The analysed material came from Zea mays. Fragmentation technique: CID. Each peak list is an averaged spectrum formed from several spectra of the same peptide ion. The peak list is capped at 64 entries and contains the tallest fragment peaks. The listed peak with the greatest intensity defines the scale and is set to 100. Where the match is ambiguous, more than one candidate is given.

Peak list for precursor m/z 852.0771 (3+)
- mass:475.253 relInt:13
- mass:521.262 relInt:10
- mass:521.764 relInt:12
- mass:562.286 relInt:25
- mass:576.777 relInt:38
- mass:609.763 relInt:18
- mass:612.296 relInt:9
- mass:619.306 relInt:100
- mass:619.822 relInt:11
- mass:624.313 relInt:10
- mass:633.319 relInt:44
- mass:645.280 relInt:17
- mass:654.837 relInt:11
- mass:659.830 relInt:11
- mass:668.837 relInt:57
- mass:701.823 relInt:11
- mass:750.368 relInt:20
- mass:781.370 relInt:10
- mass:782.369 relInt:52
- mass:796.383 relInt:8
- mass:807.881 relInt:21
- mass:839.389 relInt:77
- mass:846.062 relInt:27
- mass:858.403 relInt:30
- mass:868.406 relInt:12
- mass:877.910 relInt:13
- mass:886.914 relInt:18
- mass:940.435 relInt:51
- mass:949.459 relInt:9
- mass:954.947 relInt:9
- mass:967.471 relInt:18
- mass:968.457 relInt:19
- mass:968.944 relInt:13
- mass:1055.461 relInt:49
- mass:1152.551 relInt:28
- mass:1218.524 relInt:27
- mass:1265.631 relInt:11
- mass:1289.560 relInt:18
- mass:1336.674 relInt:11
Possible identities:
  ADGISSHLSVGQIAYDTGYGSTQAR (confident, 99%)
Modifications: none | Molecular formula: C108H168N32O40 | Calculated mass: 2553.2096 Da | Intensity explained: 89% | Cleavages seen: 13 of 24 | Order not shown by the fragments: A1-L8, G11-Q12, T22-R25
Ions assigned: 619.306 = y6, 839.389 = y8, 668.837 = b14++, 782.369 = y7, 940.435 = y9, 1055.461 = y10, 633.319 = b13++, 576.777 = b12++, 858.403 = b17++, 1152.551 = b12, 1218.524 = y11, 846.062 = prec-H2O+++, 562.286 = y5, 807.881 = b16++, 750.368 = b15++, 609.763 = y11++, 1289.560 = y12, 967.471 = b10, 886.914 = b18++, 645.280 = y12++, 475.253 = y4, 877.910 = b18-H2O++, 868.406 = b9, 1265.631 = b13, 1336.674 = b14, 659.830 = b14-H2O++, 701.823 = y13++, 781.370 = b8, 624.313 = b13-H2O++, 949.459 = b10-H2O